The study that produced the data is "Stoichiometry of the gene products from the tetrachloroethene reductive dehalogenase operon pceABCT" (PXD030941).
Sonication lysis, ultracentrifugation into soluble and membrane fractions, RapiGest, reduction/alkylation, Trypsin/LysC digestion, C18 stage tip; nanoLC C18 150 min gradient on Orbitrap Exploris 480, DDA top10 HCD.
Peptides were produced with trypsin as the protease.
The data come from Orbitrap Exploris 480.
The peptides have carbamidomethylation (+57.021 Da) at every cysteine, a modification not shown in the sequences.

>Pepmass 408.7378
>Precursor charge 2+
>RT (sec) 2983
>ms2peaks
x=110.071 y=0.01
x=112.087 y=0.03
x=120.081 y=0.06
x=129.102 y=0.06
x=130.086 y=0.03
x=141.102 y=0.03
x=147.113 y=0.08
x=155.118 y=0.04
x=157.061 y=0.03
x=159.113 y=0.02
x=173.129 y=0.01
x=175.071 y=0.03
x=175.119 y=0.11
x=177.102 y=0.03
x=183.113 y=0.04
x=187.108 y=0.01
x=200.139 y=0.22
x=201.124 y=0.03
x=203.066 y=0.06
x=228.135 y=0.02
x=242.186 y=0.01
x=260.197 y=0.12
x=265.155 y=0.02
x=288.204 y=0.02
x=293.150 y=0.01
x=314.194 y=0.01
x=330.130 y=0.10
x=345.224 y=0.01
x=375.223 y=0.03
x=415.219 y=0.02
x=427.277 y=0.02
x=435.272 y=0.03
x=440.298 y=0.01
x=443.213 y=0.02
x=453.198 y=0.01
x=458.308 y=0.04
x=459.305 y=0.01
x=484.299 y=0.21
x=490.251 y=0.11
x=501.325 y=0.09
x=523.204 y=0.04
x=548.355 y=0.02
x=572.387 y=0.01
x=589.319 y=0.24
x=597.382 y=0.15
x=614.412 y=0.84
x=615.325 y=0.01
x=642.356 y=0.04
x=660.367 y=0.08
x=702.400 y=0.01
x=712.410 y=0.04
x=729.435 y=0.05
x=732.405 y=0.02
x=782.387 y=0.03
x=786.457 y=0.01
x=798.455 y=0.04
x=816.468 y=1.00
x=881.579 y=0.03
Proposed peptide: SDLGLRR
Confidence in the match: highly likely, 95%
Other possibilities: -
Elemental formula: C33H61N13O11; Theoretical neutral mass: 815.4613 Da; Matched intensity: 59%; Bond coverage: 4 of 6; Observed mass: 815.461 Da; Order taken from the database: G4-R6
Ion assignments: Imm-R-NH3 (112.087), a2 (175.071), y1 (175.119), b2 (203.066), y2-NH3 (314.194), y3-NH3 (427.277), internal LGLR (440.298), y4-NH3 (484.299), y4 (501.325), y5-NH3 (597.382), y5 (614.412), b6 (642.356), y6-NH3 (712.410), y6 (729.435), parent (816.468)